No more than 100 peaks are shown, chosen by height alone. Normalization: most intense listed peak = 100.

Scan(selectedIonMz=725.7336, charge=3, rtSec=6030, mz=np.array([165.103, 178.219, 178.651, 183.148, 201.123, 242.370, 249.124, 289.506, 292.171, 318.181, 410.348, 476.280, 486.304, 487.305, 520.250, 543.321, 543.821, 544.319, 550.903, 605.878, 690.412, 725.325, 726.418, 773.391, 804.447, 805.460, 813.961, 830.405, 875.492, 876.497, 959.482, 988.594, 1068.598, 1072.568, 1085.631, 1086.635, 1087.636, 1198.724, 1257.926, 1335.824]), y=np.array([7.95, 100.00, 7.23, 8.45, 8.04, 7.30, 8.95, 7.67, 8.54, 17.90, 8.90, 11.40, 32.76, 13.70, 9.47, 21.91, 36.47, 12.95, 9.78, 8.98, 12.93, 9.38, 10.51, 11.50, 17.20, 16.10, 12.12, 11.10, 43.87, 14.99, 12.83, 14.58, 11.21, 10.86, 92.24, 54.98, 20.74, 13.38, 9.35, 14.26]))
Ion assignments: [(476.280, "y3 +K[+114.0429]SK"), (690.412, "y5 +TL"), (804.447, "y6 +N"), (875.492, "y7 +A"), (988.594, "y8 +L"), (1085.631, "y9 +P"), (543.321, "y9^2+"), (1198.724, "y10 +L"), (318.181, "b3 +LGF"), (830.405, "b7"), (1068.598, "y9-17"), (959.482, "b8-18"), (1072.568, "b9-18"), (249.124, "int FT"), (876.497, "y7 iso1"), (1086.635, "y9 iso1"), (1087.636, "y9 iso2")]
Possible sequences:
1) LGFFTTYFLPLANTLK[+114.0429]SK (95%)
Precursor error: +0.6 ppm
Intensity explained: 51%
Backbone bonds with an ion: 9 of 17
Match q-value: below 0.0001
Protein match: RRP12-like protein (RRP12, Q5JTH9)
Location: 582-599
Neutral mass: 2174.179 Da
Order not shown by the fragments: L1-F3, F4-Y7, T14-L15, K16-K18

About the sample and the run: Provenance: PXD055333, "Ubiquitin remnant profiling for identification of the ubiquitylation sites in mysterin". The biological source of the sample is Homo sapiens. Protein digestion was performed with trypsin. Note that the data were acquired on Orbitrap Fusion Lumos with HCD fragmentation.